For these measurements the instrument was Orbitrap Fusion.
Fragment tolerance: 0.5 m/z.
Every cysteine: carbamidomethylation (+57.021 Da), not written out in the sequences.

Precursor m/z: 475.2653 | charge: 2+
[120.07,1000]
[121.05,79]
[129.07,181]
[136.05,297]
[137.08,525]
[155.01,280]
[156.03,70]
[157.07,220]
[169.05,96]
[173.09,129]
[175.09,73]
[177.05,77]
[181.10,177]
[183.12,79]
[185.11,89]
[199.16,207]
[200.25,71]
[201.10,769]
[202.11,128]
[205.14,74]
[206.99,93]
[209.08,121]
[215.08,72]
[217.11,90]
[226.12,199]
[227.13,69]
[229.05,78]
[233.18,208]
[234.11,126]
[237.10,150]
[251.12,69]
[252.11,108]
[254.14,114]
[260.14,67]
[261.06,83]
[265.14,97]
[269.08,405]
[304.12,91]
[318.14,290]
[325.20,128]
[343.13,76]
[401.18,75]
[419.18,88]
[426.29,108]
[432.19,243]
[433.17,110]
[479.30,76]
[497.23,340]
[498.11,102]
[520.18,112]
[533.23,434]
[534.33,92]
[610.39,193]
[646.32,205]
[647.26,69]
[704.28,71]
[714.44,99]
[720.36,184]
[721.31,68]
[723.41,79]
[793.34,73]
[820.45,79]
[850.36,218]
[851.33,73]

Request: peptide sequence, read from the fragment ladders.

The precursor has m/z 475.2653 and charge 2+, which gives a neutral mass of 948.516 Da.

y ladder from the C-terminus, baseline water + proton = 19.018:
y? 155.01: +135.99 = a gap of unknown composition
y? 269.08: +114.07 = N
y? 432.19: +163.11 = Y
y? 533.23: +101.04 = T
y? 646.32: +113.09 = L/I
y? 793.34: +147.02 = F
y? 850.36: +57.02 = G
End of the y ladder to MH+: 99.16 = V

b ions: N-terminus first, starting mass one proton (1.007):
b? 157.07: +156.06 = a gap, perhaps R, or G + V
b? 304.12: +147.05 = F

That gives VGFLTYN(135.99 Da); these steps do not settle the rest. I and L are not distinguished.

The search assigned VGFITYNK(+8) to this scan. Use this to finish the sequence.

- K(+8): calculated 136.109, observed 135.99
Peptide mass: 948.516 Da (calculated).

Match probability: 99%
Peak annotations:
120.07,immonium F
137.08,y1-H2O
533.23,y4
269.08,y2
136.05,immonium Y
155.01,y1
432.19,y3
157.07,b2
850.36,y7
646.32,y5
129.07,a2
252.11,y2-NH3
534.33,y4 13C
304.12,b3
851.33,y7 13C
793.34,y6
251.12,y2-H2O
647.26,y5 13C